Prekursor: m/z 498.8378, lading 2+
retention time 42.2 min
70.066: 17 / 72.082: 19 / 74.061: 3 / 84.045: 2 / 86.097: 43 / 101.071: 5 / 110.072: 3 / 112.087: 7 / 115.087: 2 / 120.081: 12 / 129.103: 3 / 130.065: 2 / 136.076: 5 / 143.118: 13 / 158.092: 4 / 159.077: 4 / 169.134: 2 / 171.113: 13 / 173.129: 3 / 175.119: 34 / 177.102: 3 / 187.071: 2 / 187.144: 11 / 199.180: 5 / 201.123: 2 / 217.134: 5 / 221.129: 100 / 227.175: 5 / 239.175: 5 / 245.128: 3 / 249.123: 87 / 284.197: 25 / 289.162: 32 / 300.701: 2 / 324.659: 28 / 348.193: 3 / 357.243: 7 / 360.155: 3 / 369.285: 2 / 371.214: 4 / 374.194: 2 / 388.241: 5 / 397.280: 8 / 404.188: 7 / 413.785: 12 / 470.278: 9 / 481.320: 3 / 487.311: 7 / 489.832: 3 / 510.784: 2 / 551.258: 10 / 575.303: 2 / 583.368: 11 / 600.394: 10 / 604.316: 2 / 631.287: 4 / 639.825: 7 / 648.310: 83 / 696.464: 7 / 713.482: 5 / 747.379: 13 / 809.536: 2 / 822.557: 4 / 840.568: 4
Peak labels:
| m/z | ion |
|---|---|
| 72.082 | Imm-V |
| 86.097 | Imm-L/I |
| 112.087 | Imm-R-NH3 |
| 143.118 | a2 |
| 158.092 | y1-NH3 |
| 171.113 | b2 |
| 175.119 | y1 |
| 284.197 | b3 |
| 300.701 | y5++ |
| 357.243 | y6++ |
| 369.285 | a4 |
| 371.214 | y3-NH3 |
| 388.241 | y3 |
| 397.280 | b4 |
| 413.785 | y7++ |
| 487.311 | y4 |
| 489.832 | parent-H2O++ |
| 583.368 | y5-NH3 |
| 600.394 | y5 |
| 713.482 | y6 |
| 809.536 | y7-NH3 |
| 822.557 | b8 |
Putative peptide: GLLLLVGRR
Posterior probability: 99%
Modified residues: none | Mass error: +0.7 ppm | Matched intensity: 32% | Cleavages seen: 6 of 8 | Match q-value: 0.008 | Source protein: Small ribosomal subunit protein uS15 (rpsO, Q0RDT0) | Residues: 55-63 | Species: Frankia alni | Precursor neutral mass: 995.661 Da
Further peaks fit a co-eluting peptide: TFVPFDGGR, charge 2, m/z 498.25; its peaks: b2 249.123, y3 289.162, b3 348.193, y4 404.188, y5 551.258, y6 648.310, y7 747.379

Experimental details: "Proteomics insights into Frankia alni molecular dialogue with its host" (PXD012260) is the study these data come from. The sample is from Frankia alni ACN14a. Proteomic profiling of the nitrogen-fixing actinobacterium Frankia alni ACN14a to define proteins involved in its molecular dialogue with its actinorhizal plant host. Sample details: strain: ACN14a. The peptides come from proteins digested with trypsin. Instrument of acquisition: Q Exactive.